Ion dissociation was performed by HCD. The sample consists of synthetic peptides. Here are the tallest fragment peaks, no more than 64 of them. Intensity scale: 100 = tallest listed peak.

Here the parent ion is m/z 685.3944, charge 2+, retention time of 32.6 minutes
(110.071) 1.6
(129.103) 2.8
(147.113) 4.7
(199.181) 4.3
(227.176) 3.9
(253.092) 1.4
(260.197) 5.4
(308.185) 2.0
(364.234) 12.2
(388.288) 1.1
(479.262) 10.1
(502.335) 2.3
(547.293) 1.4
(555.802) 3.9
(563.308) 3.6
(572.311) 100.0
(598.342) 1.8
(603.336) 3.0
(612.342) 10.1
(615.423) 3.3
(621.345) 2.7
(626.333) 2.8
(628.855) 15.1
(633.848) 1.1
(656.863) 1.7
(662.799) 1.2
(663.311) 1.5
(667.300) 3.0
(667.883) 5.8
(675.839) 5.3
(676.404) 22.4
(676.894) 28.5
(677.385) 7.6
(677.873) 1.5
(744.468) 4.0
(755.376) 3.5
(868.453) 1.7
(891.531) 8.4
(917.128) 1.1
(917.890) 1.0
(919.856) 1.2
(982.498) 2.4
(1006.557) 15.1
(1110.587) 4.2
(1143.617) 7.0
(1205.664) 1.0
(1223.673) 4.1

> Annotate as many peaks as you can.
110.071 -> imm. H, 129.103 -> y1-H2O, 147.113 -> y1, 199.181 -> a2, 227.176 -> b2, 253.092 -> int. HD, 260.197 -> y2, 364.234 -> b3, 388.288 -> y3, 479.262 -> b4, 502.335 -> y4, 547.293 -> b9-NH3^2, 555.802 -> b9^2, 563.308 -> y9-H2O^2, 572.311 -> y9^2, 603.336 -> b10-H2O^2, 612.342 -> b10^2, 615.423 -> y5, 626.333 -> b5, 628.855 -> y10^2, 744.468 -> y6, 755.376 -> b6, 868.453 -> b7, 891.531 -> y7, 982.498 -> b8, 1006.557 -> y8, 1110.587 -> b9, 1143.617 -> y9, 1205.664 -> b10-H2O, 1223.673 -> b10

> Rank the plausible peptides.
ILHDFELNKLK
Confidence: 0.99

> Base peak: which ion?
The ion observed at m/z 572.311 is y9^2. It represents the last 9 residues (HDFELNKLK), charge 2+.

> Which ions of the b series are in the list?
b2, b3, b4, b5, b6, b7, b8, b9 and b10.

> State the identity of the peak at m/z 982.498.
The peak at m/z 982.498 is assigned to b8, which represents the first 8 residues (ILHDFELN), charge 1+.

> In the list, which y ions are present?
y1, y2, y3, y4, y5, y6, y7, y8, y9 and y10.